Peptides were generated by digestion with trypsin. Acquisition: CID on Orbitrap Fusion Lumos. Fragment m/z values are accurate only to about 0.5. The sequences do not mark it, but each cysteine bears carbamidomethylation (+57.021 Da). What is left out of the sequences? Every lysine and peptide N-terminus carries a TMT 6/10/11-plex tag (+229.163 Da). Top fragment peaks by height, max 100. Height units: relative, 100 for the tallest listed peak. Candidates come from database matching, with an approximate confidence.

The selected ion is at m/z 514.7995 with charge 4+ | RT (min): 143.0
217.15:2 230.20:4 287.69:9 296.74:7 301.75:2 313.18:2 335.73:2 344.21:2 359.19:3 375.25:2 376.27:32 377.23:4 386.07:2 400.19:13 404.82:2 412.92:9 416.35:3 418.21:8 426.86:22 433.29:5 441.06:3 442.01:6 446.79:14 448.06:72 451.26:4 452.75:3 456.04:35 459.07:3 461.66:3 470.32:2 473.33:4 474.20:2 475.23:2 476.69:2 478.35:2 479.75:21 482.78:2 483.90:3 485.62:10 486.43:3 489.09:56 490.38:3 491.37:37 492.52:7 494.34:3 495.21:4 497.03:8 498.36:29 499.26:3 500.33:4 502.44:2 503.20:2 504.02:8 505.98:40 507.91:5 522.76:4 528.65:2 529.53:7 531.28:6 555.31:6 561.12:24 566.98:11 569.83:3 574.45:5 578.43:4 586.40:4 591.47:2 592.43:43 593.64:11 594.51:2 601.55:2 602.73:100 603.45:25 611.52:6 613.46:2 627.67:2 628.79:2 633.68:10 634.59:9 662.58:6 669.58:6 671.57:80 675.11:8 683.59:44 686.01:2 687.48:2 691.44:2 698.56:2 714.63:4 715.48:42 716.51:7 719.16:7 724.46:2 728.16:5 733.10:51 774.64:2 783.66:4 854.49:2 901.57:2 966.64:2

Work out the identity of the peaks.
376.27 is y1 | 491.37 is y2 | 592.43 is y3 | 691.44 is y4 | 529.53 is y7++ | 602.73 is y8++ | 671.57 is y9++ | 448.06 is y9+++ | 728.16 is y10++ | 566.98 is y12+++ | 359.19 is b1 | 416.35 is b2 | 715.48 is b4 | 426.86 is b5++ | 500.33 is b6++ | 578.43 is b7++ | 683.59 is b9++ | 456.04 is b9+++ | 733.10 is b10++ | 489.09 is b10+++ | 473.33 is y2-H2O | 377.23 is y1 isotope | 492.52 is y2 isotope | 716.51 is b4 isotope

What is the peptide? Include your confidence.
EGWLHFRPLVTDK, almost certain, 99%

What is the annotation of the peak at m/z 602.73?
The peak at m/z 602.73 comes from y8++, that is, the last 8 residues (FRPLVTDK), charge 2+.

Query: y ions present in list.
y1, y2, y3, y4, y7, y8, y9, y10 and y12.